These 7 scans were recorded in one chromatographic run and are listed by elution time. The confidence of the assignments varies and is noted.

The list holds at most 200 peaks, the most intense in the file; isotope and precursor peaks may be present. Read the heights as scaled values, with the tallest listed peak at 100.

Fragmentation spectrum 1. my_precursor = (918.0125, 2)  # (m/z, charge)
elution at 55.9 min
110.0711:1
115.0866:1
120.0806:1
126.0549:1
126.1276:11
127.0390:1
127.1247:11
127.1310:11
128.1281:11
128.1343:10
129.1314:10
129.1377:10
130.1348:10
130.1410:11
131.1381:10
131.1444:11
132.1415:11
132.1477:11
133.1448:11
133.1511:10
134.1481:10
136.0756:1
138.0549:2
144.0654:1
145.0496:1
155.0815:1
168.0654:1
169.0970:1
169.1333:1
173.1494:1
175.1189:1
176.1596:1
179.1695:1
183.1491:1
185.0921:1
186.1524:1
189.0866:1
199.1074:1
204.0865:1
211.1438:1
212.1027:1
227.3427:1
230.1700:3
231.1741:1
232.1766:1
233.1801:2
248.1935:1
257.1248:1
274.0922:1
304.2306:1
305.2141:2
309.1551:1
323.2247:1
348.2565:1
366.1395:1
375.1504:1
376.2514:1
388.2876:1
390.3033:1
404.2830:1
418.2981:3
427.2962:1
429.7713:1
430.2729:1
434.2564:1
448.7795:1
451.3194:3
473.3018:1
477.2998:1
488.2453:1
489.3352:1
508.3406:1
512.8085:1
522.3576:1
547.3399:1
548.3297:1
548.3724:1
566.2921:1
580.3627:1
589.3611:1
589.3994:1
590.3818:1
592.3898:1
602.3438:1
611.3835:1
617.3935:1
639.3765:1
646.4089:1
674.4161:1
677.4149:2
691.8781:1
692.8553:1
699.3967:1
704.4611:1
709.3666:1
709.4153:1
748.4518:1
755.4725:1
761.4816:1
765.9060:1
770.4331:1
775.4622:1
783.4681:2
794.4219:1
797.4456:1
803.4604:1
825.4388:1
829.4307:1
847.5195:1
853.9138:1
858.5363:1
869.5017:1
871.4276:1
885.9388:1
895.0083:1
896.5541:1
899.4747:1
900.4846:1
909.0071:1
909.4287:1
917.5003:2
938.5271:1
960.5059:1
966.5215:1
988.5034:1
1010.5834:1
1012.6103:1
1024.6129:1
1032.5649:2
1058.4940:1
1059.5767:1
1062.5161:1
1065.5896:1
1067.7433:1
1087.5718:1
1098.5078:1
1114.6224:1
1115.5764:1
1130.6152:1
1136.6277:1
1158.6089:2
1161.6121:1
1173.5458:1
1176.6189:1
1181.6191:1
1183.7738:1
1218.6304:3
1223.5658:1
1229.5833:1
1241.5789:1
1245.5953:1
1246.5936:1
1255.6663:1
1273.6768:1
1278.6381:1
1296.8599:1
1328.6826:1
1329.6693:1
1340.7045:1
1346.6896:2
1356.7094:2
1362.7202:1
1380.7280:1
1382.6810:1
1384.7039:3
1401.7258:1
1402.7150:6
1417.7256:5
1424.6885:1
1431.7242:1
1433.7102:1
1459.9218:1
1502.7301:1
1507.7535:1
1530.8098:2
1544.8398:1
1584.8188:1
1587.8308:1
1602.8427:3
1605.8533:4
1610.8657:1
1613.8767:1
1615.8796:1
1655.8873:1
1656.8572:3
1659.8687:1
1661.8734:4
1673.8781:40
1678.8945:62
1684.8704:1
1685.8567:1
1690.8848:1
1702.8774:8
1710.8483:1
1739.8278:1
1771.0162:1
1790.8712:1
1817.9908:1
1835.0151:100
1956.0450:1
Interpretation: (tmtpro)-LAQGEYVAPEK(tmtpro) with a sodium ion in place of a proton (+21.982 Da); the site is not settled
Posterior probability: 40%
Ion assignments:
451.3194  y1
602.3438  y2
699.3967  y3
770.4331  y4
869.5017  y5
1032.5649  y6
1161.6121  y7
1218.6304  y8
1346.6896  y9
1417.7256  y10
709.3666  y10^2
418.2981  b1
489.3352  b2
617.3935  b3
674.4161  b4
803.4604  b5
966.5215  b6
1065.5896  b7
1136.6277  b8
1384.7039  b10
1328.6826  y9-H2O
1329.6693  y9-NH3
390.3033  a1
589.3994  a3
775.4622  a5
938.5271  a6
1356.7094  a10
909.0071  precursor-H2O^2
1835.0151  precursor
136.0756  imm. Y
305.2141  whole tag
126.1276  tag reporter
127.1247  tag reporter
127.1310  tag reporter
128.1281  tag reporter
128.1343  tag reporter
129.1314  tag reporter
129.1377  tag reporter
130.1348  tag reporter
130.1410  tag reporter
131.1381  tag reporter
131.1444  tag reporter
132.1415  tag reporter
132.1477  tag reporter
133.1448  tag reporter
133.1511  tag reporter
134.1481  tag reporter

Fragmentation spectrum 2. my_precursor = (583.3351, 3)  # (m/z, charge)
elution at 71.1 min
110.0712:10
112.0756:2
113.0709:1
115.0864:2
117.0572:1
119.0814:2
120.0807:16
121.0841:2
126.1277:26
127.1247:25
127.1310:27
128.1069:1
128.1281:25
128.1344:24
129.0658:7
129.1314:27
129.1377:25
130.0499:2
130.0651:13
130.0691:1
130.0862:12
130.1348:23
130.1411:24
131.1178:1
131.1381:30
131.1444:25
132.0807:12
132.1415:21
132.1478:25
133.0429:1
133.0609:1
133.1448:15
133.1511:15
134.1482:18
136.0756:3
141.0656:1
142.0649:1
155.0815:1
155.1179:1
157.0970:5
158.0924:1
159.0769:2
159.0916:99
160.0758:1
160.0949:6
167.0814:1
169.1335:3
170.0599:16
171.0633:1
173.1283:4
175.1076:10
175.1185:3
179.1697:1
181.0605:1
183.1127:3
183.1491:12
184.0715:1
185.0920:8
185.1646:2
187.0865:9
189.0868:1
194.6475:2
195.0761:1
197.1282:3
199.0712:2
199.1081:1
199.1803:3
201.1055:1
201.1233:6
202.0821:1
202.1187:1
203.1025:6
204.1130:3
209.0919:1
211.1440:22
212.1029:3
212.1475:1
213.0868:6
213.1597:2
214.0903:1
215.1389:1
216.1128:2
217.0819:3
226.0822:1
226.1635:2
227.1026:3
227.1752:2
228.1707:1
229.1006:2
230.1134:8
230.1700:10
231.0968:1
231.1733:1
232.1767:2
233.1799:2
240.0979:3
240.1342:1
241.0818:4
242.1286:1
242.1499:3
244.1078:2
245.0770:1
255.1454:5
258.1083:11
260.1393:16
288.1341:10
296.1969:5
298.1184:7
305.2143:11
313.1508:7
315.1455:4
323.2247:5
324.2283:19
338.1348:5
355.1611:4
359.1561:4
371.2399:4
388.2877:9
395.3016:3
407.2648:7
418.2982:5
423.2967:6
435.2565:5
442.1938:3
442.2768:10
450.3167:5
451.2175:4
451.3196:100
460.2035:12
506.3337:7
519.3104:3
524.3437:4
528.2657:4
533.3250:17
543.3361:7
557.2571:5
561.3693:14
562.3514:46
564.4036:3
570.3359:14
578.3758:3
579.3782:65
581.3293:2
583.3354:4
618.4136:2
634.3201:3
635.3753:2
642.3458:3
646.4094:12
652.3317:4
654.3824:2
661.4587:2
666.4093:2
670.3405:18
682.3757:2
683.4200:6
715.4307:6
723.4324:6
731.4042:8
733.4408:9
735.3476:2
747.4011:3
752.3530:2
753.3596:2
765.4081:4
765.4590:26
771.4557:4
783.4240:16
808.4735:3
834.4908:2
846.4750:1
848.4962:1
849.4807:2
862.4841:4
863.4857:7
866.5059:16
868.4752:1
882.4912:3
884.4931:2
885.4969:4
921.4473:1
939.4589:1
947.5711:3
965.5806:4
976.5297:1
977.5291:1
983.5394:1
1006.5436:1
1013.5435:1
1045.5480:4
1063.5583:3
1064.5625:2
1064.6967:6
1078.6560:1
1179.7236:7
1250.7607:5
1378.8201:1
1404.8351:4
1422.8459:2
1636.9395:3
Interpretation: (tmtpro)-LDLSENSLQAVPR selected as M+2
Posterior probability: 90%
Chemical formula: C69[13C]7H129N19[15N]2O25; Order not fixed by the main ion series: V11-P12
Ion assignments:
175.1185  y1
371.2399  y3
442.2768  y4
570.3359  y5
683.4200  y6
884.4931  y8
1013.5435  y9
418.2982  b1
533.3250  b2
646.4094  b3
733.4408  b4
862.4841  b5
976.5297  b6
1063.5583  b7
158.0924  y1-NH3
255.1454  y2-NH3
715.4307  b4-H2O
1045.5480  b7-H2O
618.4136  a3
834.4908  a5
305.2143  whole tag
126.1277  tag reporter
127.1247  tag reporter
127.1310  tag reporter
128.1281  tag reporter
128.1344  tag reporter
129.1314  tag reporter
129.1377  tag reporter
130.1348  tag reporter
130.1411  tag reporter
131.1381  tag reporter
131.1444  tag reporter
132.1415  tag reporter
132.1478  tag reporter
133.1448  tag reporter
133.1511  tag reporter
134.1482  tag reporter
863.4857  b5 isotope
885.4969  y8 isotope
977.5291  b6 isotope
1064.5625  b7 isotope

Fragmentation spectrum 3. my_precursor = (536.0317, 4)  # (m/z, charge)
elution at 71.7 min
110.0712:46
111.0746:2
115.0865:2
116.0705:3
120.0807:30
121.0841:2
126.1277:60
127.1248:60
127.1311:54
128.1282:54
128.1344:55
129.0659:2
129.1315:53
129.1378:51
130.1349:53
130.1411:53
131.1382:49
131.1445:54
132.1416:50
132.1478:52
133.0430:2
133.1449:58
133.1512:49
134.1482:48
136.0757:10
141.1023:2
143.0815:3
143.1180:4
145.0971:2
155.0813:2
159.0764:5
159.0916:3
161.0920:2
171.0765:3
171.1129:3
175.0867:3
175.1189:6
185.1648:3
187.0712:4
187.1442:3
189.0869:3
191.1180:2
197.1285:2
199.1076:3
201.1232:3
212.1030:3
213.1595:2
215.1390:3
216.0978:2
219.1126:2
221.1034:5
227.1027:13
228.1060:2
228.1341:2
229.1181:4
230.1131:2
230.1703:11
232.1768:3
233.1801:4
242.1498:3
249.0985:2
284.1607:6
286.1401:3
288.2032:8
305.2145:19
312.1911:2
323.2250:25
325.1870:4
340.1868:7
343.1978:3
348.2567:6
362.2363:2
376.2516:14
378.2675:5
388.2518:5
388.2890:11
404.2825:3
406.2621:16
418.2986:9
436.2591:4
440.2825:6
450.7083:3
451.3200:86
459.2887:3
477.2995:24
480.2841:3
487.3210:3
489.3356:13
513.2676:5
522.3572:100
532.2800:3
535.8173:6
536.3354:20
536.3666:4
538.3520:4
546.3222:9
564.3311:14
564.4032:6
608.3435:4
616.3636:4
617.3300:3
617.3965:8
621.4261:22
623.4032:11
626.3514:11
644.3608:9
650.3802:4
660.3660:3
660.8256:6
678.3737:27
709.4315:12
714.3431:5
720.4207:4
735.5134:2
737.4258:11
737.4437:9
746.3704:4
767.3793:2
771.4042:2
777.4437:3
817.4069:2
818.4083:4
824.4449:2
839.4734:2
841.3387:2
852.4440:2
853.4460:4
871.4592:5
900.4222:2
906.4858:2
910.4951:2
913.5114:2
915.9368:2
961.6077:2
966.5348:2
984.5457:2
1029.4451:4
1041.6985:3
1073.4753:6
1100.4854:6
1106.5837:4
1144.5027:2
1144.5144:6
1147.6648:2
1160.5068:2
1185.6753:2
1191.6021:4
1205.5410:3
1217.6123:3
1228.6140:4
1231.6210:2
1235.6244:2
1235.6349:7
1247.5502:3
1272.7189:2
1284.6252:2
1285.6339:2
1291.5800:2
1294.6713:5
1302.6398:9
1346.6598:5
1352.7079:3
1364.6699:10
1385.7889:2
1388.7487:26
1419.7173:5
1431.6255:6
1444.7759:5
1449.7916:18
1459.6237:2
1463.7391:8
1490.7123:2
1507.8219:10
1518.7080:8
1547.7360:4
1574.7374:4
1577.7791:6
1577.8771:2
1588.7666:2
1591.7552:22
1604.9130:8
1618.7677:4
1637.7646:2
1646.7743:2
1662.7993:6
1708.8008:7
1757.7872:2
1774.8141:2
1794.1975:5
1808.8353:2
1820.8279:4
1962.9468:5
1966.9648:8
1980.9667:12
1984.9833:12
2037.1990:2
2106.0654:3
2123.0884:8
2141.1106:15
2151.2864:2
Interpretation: (tmtpro)-TASNVEEAFINTAK(tmtpro) with a calcium ion in place of two protons (+37.947 Da); the site is not settled
Posterior probability: 90%
Organism: Rattus norvegicus
Ion assignments:
451.3200  y1
522.3572  y2
623.4032  y3
737.4437  y4
1235.6349  y8
1364.6699  y9
1463.7391  y10
1577.7791  y11
406.2621  b1
477.2995  b2
564.3311  b3
678.3737  b4
777.4437  b5
906.4858  b6
1073.4753  b7
1144.5144  b8
1291.5800  b9
1518.7080  b11
720.4207  y4-NH3
1217.6123  y8-H2O
1346.6598  y9-H2O
459.2887  b2-H2O
546.3222  b3-H2O
660.3660  b4-H2O
378.2675  a1
650.3802  a4
1490.7123  a11
2141.1106  precursor
120.0807  imm. F
305.2145  whole tag
126.1277  tag reporter
127.1248  tag reporter
127.1311  tag reporter
128.1282  tag reporter
128.1344  tag reporter
129.1315  tag reporter
129.1378  tag reporter
130.1349  tag reporter
130.1411  tag reporter
131.1382  tag reporter
131.1445  tag reporter
132.1416  tag reporter
132.1478  tag reporter
133.1449  tag reporter
133.1512  tag reporter
134.1482  tag reporter
121.0841  imm. F isotope

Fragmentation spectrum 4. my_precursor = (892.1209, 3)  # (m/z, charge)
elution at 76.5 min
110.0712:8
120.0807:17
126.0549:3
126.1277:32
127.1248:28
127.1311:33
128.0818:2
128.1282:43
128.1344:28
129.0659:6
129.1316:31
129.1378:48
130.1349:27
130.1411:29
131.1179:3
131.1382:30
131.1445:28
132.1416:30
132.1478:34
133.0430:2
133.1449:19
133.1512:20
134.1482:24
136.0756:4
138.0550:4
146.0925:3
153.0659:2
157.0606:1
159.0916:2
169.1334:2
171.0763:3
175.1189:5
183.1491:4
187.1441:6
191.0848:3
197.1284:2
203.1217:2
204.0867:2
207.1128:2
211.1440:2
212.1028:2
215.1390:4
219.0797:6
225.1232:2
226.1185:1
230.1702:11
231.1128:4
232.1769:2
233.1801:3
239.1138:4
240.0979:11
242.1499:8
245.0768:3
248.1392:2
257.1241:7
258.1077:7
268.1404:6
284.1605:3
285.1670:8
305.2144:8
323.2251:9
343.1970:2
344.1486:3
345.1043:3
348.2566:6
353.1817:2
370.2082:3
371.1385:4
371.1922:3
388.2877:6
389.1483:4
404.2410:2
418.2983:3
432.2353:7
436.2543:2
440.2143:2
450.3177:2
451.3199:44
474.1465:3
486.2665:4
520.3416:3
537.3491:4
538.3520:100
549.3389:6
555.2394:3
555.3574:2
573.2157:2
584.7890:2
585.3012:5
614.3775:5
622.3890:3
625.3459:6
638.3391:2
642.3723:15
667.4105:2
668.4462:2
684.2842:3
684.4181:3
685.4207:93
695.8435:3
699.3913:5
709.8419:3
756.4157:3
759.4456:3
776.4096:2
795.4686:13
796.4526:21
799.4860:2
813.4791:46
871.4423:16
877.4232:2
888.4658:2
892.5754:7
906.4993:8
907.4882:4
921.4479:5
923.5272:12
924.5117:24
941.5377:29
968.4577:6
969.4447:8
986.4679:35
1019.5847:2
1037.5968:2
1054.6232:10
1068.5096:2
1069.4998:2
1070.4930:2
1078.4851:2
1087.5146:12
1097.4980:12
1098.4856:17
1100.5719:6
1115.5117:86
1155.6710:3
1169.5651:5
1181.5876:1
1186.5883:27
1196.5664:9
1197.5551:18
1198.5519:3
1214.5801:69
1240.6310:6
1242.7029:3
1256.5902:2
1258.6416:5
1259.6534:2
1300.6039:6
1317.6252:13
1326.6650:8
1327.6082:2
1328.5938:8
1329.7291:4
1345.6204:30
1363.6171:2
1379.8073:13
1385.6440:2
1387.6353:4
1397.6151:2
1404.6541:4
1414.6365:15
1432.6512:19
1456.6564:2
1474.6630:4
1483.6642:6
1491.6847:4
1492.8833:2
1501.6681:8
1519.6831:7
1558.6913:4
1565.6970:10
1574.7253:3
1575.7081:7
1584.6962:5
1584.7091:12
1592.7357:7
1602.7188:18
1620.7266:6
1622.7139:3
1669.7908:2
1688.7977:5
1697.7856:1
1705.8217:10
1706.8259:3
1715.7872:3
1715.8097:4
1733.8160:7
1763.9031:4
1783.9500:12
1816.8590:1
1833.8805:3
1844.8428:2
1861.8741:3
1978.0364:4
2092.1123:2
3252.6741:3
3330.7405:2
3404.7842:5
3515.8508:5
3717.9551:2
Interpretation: QRFPLGGDDEVMSSTLQQFSK(tmtpro)
Posterior probability: 99%
Chemical formula: C110[13C]7H185N29[15N]2O38S; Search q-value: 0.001; Organism: Rattus norvegicus; Order not fixed by the main ion series: Q1-R2, P4-L5
Ion assignments:
451.3199  y1
538.3520  y2
685.4207  y3
813.4791  y4
941.5377  y5
1054.6232  y6
1155.6710  y7
1242.7029  y8
1329.7291  y9
285.1670  b2
432.2353  b3
642.3723  b5
699.3913  b6
756.4157  b7
871.4423  b8
986.4679  b9
1115.5117  b10
1214.5801  b11
1345.6204  b12
1432.6512  b13
1519.6831  b14
1620.7266  b15
1733.8160  b16
1861.8741  b17
520.3416  y2-H2O
667.4105  y3-H2O
795.4686  y4-H2O
796.4526  y4-NH3
923.5272  y5-H2O
924.5117  y5-NH3
1037.5968  y6-NH3
1186.5883  y19-H2O^2
268.1404  b2-NH3
625.3459  b5-NH3
968.4577  b9-H2O
969.4447  b9-NH3
1097.4980  b10-H2O
1098.4856  b10-NH3
1196.5664  b11-H2O
1197.5551  b11-NH3
1327.6082  b12-H2O
1328.5938  b12-NH3
1414.6365  b13-H2O
1501.6681  b14-H2O
1602.7188  b15-H2O
1715.8097  b16-H2O
1844.8428  b17-NH3
404.2410  a3
614.3775  a5
1087.5146  a10
1317.6252  a12
1404.6541  a13
1491.6847  a14
1592.7357  a15
1705.8217  a16
1833.8805  a17
183.1491  internal PL-CO
187.1441  internal TL-CO
191.0848  internal MS-CO
197.1284  internal TL-H2O
211.1440  internal PL
215.1390  internal TL
219.0797  internal MS
242.1499  internal LQ
245.0768  internal DE
257.1241  internal QQ
343.1970  internal TLQ
345.1043  internal GGDD
370.2082  internal LQQ
440.2143  internal PLGGD
555.2394  internal PLGGDD
120.0807  imm. F
305.2144  whole tag
126.1277  tag reporter
127.1248  tag reporter
127.1311  tag reporter
128.1282  tag reporter
128.1344  tag reporter
129.1316  tag reporter
129.1378  tag reporter
130.1349  tag reporter
130.1411  tag reporter
131.1382  tag reporter
131.1445  tag reporter
132.1416  tag reporter
132.1478  tag reporter
133.1449  tag reporter
133.1512  tag reporter
134.1482  tag reporter
1198.5519  b11-NH3 isotope
1706.8259  a16 isotope

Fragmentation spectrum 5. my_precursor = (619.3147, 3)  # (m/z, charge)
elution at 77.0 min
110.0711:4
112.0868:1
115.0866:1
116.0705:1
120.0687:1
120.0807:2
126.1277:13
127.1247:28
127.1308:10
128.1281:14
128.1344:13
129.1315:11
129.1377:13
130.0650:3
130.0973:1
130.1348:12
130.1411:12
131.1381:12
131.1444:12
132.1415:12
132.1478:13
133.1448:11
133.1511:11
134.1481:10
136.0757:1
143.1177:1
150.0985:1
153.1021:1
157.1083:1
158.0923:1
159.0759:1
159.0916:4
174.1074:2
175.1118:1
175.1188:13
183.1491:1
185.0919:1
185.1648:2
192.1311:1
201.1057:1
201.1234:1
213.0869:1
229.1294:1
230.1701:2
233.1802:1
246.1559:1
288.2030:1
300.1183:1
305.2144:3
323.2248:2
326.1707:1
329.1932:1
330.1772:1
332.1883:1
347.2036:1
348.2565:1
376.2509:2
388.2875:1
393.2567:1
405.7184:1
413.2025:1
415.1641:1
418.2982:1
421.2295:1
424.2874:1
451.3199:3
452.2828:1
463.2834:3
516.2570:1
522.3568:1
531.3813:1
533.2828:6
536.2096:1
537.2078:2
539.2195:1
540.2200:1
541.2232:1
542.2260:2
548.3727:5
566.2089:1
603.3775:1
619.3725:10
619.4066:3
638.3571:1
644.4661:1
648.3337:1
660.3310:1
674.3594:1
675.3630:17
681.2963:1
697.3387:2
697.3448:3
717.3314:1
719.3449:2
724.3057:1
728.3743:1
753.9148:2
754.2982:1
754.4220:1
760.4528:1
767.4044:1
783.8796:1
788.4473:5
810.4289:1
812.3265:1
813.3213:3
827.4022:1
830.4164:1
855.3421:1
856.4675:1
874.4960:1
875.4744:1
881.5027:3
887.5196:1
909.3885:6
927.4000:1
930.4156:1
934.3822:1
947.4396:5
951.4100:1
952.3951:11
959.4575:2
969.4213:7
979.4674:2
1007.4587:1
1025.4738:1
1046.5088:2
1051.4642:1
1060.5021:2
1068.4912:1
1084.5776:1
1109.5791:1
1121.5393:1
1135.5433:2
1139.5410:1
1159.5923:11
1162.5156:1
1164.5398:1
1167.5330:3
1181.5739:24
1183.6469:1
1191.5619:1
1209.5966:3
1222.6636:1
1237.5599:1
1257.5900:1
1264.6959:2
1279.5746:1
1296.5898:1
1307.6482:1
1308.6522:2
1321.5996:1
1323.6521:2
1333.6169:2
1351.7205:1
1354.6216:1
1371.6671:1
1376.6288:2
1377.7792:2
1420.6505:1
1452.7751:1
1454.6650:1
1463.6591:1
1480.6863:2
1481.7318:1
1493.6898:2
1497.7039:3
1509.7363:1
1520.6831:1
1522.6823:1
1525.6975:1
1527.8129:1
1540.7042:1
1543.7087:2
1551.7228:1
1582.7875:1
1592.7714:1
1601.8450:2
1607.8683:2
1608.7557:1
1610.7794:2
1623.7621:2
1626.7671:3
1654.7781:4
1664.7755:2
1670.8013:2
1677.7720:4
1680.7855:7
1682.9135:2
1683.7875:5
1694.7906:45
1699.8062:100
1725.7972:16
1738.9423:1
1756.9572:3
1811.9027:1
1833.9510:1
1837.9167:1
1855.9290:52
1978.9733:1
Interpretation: (tmtpro)-ASPDLVPMGEWTAR, carrying a sodium ion in place of a proton (+21.982 Da) at an undetermined site
Posterior probability: 40%
Ion assignments:
175.1188  y1
246.1559  y2
347.2036  y3
174.1074  y3^2
533.2828  y4
719.3449  y6
947.4396  y8
1046.5088  y9
1159.5923  y10
1296.5898  y11
1480.6863  y13
376.2509  b1
463.2834  b2
697.3448  b4
810.4289  b5
1323.6521  b10
1509.7363  b11
1610.7794  b12
157.1083  y1-H2O
158.0923  y1-NH3
229.1294  y2-NH3
329.1932  y3-H2O
330.1772  y3-NH3
516.2570  y4-NH3
930.4156  y8-NH3
1279.5746  y11-NH3
1376.6288  y12-NH3
1463.6591  y13-NH3
1592.7714  b12-H2O
348.2565  a1
1481.7318  a11
1582.7875  a12
1855.9290  precursor
112.0868  imm. R-NH3
159.0916  imm. W
305.2144  whole tag
126.1277  tag reporter
127.1247  tag reporter
127.1308  tag reporter
128.1281  tag reporter
128.1344  tag reporter
129.1315  tag reporter
129.1377  tag reporter
130.1348  tag reporter
130.1411  tag reporter
131.1381  tag reporter
131.1444  tag reporter
132.1415  tag reporter
132.1478  tag reporter
133.1448  tag reporter
133.1511  tag reporter
134.1481  tag reporter

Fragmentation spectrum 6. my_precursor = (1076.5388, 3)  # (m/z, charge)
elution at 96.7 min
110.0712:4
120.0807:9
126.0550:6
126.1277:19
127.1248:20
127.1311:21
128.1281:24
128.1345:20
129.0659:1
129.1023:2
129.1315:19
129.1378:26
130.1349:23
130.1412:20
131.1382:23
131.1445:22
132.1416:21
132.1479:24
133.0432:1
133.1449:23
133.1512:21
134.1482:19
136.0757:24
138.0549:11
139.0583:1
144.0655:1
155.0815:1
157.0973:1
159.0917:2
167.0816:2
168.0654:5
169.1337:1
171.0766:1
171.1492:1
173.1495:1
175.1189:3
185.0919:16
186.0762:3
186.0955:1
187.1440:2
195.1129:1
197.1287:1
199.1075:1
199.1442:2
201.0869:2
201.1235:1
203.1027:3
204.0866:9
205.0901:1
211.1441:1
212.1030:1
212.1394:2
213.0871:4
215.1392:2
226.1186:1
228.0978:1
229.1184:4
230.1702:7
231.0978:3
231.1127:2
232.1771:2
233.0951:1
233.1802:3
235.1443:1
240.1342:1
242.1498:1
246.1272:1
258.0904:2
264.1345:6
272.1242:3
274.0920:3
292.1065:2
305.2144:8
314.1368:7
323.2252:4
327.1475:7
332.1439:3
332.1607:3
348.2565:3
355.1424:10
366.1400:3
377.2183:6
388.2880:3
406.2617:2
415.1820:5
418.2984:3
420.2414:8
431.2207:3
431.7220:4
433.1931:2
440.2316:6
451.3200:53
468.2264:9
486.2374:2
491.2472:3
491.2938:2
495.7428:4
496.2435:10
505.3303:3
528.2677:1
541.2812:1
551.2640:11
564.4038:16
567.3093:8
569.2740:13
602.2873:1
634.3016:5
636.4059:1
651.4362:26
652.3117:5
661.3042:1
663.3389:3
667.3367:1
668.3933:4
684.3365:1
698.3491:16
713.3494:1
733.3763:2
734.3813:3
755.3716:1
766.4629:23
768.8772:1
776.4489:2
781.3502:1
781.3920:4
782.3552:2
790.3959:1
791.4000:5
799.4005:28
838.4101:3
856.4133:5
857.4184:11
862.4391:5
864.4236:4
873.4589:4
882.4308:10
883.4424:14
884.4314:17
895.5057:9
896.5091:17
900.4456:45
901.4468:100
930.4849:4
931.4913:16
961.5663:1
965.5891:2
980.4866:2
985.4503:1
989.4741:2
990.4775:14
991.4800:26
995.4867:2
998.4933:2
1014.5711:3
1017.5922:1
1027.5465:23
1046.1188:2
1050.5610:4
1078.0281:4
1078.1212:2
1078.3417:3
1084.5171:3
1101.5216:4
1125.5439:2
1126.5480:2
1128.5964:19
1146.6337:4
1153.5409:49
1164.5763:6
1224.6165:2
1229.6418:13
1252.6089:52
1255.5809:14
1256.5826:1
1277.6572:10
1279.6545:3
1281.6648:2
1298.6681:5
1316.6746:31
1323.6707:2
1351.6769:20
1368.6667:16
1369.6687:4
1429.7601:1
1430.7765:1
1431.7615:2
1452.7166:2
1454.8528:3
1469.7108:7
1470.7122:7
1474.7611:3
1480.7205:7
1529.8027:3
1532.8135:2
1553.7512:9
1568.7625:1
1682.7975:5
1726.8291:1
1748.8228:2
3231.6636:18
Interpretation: (tmtpro)-DFMTTPPC(cam)ITTETISTTMEN(deam)SLK(tmtpro)
Posterior probability: 99%
Chemical formula: C126[13C]14H229N27[15N]4O48S3; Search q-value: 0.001; Organism: Rattus norvegicus; Order not fixed by the main ion series: P6-E12, T13-M18
Ion assignments:
451.3200  y1
564.4038  y2
651.4362  y3
766.4629  y4
895.5057  y5
1529.8027  y11
1164.5763  y18^2
420.2414  b1
567.3093  b2
698.3491  b3
799.4005  b4
900.4456  b5
781.3920  b4-H2O
882.4308  b5-H2O
314.1368  internal TTE-H2O
332.1439  internal TTE
355.1424  internal PPC(cam)
433.1931  internal TTET
468.2264  internal PPC(cam)I
569.2740  internal PPC(cam)IT
120.0807  imm. F
133.0432  imm. C(cam)
305.2144  whole tag
126.1277  tag reporter
127.1248  tag reporter
127.1311  tag reporter
128.1281  tag reporter
128.1345  tag reporter
129.1315  tag reporter
129.1378  tag reporter
130.1349  tag reporter
130.1412  tag reporter
131.1382  tag reporter
131.1445  tag reporter
132.1416  tag reporter
132.1479  tag reporter
133.1449  tag reporter
133.1512  tag reporter
134.1482  tag reporter

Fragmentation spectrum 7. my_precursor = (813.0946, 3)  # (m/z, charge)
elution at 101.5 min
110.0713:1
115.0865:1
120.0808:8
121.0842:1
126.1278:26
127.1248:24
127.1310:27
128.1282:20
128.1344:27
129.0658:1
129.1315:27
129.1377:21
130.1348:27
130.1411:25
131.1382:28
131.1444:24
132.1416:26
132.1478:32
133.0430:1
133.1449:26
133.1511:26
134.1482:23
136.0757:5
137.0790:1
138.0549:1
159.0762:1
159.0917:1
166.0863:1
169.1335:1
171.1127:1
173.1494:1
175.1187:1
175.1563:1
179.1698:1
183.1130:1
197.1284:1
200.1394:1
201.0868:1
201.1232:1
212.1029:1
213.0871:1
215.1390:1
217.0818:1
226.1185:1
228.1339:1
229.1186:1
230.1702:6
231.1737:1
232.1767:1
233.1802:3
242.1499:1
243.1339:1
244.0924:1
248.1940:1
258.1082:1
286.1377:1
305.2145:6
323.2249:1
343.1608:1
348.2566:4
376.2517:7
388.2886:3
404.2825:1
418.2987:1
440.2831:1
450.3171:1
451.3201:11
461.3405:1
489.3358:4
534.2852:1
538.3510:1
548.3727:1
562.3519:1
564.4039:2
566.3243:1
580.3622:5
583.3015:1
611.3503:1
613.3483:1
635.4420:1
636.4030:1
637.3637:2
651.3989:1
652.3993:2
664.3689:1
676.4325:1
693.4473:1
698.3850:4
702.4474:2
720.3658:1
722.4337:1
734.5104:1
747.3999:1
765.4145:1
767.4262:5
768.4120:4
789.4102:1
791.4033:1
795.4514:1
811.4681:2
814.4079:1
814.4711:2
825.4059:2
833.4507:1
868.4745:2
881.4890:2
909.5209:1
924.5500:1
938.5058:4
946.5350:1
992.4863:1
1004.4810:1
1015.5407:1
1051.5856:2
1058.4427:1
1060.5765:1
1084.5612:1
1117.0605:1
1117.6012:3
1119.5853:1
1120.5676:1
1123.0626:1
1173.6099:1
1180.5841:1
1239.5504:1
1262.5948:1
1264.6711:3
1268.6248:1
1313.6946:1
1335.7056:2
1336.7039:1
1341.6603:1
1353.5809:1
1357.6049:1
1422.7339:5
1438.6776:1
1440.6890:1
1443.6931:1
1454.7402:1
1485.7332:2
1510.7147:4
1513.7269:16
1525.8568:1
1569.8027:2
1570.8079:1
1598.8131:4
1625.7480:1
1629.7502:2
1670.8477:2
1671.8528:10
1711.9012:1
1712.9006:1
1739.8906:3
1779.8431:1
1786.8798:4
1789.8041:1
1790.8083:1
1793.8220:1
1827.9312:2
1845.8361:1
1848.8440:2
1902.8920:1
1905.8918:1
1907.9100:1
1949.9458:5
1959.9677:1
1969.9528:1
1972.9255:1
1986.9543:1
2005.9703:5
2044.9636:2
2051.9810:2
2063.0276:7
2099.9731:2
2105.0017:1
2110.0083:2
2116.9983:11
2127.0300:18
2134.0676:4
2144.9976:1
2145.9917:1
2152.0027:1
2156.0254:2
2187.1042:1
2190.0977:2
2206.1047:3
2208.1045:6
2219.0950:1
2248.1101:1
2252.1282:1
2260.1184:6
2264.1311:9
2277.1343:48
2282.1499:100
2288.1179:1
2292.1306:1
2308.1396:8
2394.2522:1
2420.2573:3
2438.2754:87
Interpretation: unknown

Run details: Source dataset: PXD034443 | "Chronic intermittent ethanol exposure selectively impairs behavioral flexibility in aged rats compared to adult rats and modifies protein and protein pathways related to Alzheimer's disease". organism=Rattus norvegicus. Experimental condition: material: hippocampus; time: young adult (8 weeks old at start); tmt mix: ethanol gavage and water gavage rats; fraction: 24. Enzyme: trypsin. Instrument of acquisition: Q Exactive HF.